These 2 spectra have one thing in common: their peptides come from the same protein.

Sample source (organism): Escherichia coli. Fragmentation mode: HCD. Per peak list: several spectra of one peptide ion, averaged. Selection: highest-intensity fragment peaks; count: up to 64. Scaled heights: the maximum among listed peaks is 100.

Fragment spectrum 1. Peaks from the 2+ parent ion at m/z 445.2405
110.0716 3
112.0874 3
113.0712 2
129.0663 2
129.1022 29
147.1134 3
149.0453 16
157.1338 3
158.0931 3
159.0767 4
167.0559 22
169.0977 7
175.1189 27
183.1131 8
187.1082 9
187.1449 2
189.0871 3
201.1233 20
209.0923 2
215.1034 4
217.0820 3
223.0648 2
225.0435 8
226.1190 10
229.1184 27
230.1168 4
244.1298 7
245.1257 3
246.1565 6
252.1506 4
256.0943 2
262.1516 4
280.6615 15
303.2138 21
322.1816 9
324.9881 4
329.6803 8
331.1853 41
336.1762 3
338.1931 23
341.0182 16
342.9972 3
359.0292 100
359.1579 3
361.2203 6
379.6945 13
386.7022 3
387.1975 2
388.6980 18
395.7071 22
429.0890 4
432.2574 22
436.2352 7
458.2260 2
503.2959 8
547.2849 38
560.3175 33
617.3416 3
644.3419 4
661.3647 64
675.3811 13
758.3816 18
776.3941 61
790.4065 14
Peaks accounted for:
| m/z | ion |
|---|---|
| 661.3647 | y6 |
| 776.3941 | y7 |
| 331.1853 | y6(2+) |
| 560.3175 | y5 |
| 175.1189 | y1 |
| 229.1184 | b2 |
| 432.2574 | y3 |
| 303.2138 | y2 |
| 201.1233 | a2 |
| 388.6980 | y7(2+) |
| 758.3816 | y7-H2O |
| 280.6615 | y5(2+) |
| 379.6945 | y7-H2O(2+) |
| 322.1816 | y6-H2O(2+) |
| 503.2959 | y4 |
| 436.2352 | p-H2O(2+) |
| 159.0767 | TG internal |
| 644.3419 | y6-NH3 |
| 230.1168 | TGA internal |
| 252.1506 | y4(2+) |
| 217.0820 | DT internal |
| 189.0871 | DT-CO internal |
| 112.0874 | R-NH3 immonium |
| 158.0931 | y1-NH3 |
| 359.1579 | TGAE internal |
| 458.2260 | b5 |
| 129.0663 | GA internal |
Peptide call: IDTGAEKR
Match probability: 99%

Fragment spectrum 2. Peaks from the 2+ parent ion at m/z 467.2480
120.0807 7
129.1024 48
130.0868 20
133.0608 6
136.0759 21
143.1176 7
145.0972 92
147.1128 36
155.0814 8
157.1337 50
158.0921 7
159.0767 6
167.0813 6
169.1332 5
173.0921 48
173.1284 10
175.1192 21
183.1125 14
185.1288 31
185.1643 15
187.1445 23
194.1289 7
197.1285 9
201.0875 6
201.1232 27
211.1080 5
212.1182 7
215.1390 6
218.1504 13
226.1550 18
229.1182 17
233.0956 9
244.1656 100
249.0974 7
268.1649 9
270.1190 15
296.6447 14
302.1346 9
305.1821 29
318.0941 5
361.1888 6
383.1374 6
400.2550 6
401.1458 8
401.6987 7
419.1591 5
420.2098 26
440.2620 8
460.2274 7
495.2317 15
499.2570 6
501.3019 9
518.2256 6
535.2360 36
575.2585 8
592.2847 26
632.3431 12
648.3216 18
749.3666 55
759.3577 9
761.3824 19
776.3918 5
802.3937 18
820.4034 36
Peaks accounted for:
| m/z | ion |
|---|---|
| 749.3666 | y7 |
| 157.1337 | a2 |
| 129.1024 | y1-H2O |
| 147.1128 | y1 |
| 535.2360 | y5 |
| 820.4034 | y8 |
| 185.1288 | b2 |
| 305.1821 | y3 |
| 201.1232 | y2-NH3 |
| 420.2098 | y4 |
| 130.0868 | y1-NH3 |
| 648.3216 | y6 |
| 802.3937 | y8-H2O |
| 218.1504 | y2 |
| 268.1649 | b3-H2O |
| 401.6987 | y8-H2O(2+) |
| 318.0941 | DDS internal |
Peptide call: IATLDDSAK
Match probability: 99%

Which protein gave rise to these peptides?
Alkyl hydroperoxide reductase subunit F (ahpF, P35340).

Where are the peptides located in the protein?
IATLDDSAK (24-32), IDTGAEKR (195-202).

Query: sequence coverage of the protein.
3%, that is 17 of 521 residues.